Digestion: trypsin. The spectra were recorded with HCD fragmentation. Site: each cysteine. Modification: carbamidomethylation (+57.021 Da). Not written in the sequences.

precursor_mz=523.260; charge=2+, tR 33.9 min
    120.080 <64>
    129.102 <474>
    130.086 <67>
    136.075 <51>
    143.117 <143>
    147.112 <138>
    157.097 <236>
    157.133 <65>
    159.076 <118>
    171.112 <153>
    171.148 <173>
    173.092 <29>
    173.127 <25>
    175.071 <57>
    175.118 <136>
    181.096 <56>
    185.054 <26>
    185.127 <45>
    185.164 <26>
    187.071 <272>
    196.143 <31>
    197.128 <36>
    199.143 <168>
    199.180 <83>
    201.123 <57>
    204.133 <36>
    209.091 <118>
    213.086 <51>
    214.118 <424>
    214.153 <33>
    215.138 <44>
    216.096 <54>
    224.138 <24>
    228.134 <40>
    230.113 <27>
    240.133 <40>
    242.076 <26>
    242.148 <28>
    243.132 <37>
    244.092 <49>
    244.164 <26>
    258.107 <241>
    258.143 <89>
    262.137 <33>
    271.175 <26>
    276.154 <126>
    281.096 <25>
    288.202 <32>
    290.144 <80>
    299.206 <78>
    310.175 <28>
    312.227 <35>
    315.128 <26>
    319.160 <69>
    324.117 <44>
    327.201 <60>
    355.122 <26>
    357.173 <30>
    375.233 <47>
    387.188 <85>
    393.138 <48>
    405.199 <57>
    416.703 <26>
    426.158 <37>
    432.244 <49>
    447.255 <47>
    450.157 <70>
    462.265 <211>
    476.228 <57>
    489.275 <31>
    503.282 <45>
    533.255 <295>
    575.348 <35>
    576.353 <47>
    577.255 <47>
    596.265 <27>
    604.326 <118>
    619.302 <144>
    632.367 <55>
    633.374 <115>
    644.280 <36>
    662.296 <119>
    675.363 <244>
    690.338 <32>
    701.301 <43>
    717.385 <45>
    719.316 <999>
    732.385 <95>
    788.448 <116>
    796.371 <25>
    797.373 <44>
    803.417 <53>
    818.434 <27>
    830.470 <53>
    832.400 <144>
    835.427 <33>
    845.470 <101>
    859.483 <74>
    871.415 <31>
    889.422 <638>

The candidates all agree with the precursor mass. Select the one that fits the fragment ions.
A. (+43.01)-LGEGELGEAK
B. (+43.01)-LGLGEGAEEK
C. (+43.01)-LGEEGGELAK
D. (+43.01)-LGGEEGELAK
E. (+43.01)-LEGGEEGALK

Best fit: B

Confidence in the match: very high
Marked peaks: a_1 (129.102); y_1-NH3 (130.086); int. GL-CO (143.117); y_1 (147.112); b_1 (157.097); int. GE-CO (159.076); int. GL (171.112); int. GE (187.071); b_2 (214.118); int. GLG (228.134); int. GEG (244.092); int. EGA (258.107); y_2-H2O (258.143); y_2 (276.154); a_3 (299.206); int. GEGA (315.128); b_3 (327.201); int. GLGE (357.173); y_3-H2O (387.188); y_3 (405.199); y_8 2+ (416.703); y_4 (476.228); y_5 (533.255); y_6-H2O (644.280); y_6 (662.296); y_7-H2O (701.301); y_7 (719.316); y_8 (832.400); y_9-H2O (871.415); y_9 (889.422)